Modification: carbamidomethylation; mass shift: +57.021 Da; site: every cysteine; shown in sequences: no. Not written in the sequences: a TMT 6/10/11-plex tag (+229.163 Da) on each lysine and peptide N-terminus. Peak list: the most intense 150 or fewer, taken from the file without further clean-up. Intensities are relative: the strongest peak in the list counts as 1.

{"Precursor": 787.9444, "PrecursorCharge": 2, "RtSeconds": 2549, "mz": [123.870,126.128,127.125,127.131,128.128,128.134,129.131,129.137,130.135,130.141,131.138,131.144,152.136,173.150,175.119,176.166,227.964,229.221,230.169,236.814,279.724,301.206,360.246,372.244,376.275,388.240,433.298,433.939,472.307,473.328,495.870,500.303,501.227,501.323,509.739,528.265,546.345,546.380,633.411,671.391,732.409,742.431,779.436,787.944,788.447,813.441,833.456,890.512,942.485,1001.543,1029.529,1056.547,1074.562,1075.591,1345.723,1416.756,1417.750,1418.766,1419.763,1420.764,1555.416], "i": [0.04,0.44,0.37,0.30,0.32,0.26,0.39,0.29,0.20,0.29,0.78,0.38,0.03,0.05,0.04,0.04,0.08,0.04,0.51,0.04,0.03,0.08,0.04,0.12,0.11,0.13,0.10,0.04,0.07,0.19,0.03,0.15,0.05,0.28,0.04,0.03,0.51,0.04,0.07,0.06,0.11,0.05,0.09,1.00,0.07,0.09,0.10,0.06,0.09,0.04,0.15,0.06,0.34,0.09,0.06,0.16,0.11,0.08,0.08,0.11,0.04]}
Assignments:
376.28	y1
433.30	y2
546.38	y3
633.41	y4
890.51	y7
1075.59	y9
301.21	b1
372.24	b2
500.30	b3
813.44	b7
942.49	b8
472.31	a3
779.44	precursor-NH3(2+)
787.94	precursor(2+)
230.17	cleaved tag
126.13	reporter
127.13	reporter
127.13	reporter
128.13	reporter
128.13	reporter
129.13	reporter
129.14	reporter
130.14	reporter
130.14	reporter
131.14	reporter
131.14	reporter
788.45	precursor(2+) 13C
First choice: AAQANGAESIGK - 0.90
Modifications: only the fixed ones; Mass error: -5.5 ppm; Backbone bonds with an ion: 9 of 11; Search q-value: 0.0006; Neutral mass: 1573.874 Da; Order not fixed by the main ion series: A4-N5, G6-A7

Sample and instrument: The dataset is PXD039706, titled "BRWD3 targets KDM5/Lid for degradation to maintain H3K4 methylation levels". The sample under study is from Drosophila melanogaster. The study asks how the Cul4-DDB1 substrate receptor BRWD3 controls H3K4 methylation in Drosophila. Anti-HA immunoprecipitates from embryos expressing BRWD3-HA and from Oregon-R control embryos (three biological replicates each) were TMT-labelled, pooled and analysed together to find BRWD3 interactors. Recorded for this sample: material: embryos; time: 18-24 h after egg laying; extract: anti-HA immunoprecipitation; mixed conditions: BRWD3-HA IP and Oregon-R control IP, 3 replicates each. The digest was prepared with trypsin. The peptide ions were fragmented by HCD; the mass spectrometer was Orbitrap Fusion.